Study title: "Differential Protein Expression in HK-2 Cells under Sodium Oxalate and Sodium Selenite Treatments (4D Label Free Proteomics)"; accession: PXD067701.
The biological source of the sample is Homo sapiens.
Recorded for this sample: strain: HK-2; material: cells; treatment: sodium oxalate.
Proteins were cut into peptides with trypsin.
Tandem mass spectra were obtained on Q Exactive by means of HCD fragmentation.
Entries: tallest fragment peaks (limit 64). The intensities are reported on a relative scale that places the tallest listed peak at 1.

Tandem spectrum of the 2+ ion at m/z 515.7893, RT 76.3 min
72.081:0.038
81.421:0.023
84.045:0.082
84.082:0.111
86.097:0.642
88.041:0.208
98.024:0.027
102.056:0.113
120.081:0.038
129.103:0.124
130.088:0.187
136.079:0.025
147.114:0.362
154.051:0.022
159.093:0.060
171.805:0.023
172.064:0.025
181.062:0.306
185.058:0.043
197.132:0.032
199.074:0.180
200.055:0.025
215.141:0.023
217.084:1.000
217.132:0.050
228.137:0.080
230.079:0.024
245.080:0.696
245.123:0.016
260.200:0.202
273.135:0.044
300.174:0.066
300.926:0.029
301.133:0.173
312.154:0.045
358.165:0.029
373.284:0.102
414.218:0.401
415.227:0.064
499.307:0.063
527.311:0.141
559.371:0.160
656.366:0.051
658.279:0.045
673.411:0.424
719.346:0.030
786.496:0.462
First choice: EDLYHLIK (confidence 95%)
Modifications: none | Elemental formula: C48H75N11O14 | Calculated mass: 1029.5495 Da | Error: +14.1 ppm | Bond coverage: 5 of 7 | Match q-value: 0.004 | Species: Homo sapiens | Peptide ends: one end was not made by the enzyme | Stretches of unproven order: E1-D2, Y4-H5
Fragment annotation:
m/z 147.114: y1 +K
m/z 260.200: y2 +I
m/z 373.284: y3 +L
m/z 673.411: y5 +YH
m/z 786.496: y6 +L
m/z 245.080: b2 +ED
m/z 358.165: b3 +L
m/z 129.103: y1-18
m/z 130.088: y1-17
m/z 102.056: a1
m/z 217.084: a2
m/z 273.135: int(YH-28)
m/z 301.133: int(YH)
m/z 414.218: int(LYH)
m/z 84.045: imm(E-18)
m/z 84.082: imm(K-17)
m/z 86.097: imm(L/I)
m/z 88.041: imm(D)
m/z 136.079: imm(Y)